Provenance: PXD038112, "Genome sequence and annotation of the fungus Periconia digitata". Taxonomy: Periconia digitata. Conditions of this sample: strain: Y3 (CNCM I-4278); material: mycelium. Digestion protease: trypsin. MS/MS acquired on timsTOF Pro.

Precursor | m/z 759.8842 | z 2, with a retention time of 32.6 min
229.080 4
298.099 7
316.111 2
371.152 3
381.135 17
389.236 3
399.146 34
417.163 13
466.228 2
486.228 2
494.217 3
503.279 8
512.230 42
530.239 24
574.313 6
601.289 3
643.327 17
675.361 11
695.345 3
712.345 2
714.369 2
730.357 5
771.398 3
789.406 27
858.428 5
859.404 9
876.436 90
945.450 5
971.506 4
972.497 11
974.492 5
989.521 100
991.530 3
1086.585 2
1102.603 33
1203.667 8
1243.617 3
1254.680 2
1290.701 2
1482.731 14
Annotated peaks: 229.080: b2, 298.099: b3-H2O, 316.111: b3, 389.236: y3, 399.146: b4-H2O, 417.163: b4, 503.279: y4, 512.230: b5-H2O, 530.239: b5, 574.313: y5, 643.327: b6, 675.361: y6, 712.345: b7-H2O, 730.357: b7, 771.398: y7-H2O, 789.406: y7, 858.428: y8-H2O, 859.404: y8-NH3, 876.436: y8, 945.450: b9, 971.506: y9-H2O, 972.497: y9-NH3, 989.521: y9, 1102.603: y10, 1203.667: y11, 1243.617: b12, 1290.701: y12
Proposed peptide: [Acetyl]-ADSTILSNTANLEK, 99%
Elemental formula: C63H107N17O26
Matched intensity: 89%
Observed mass: 1517.754 Da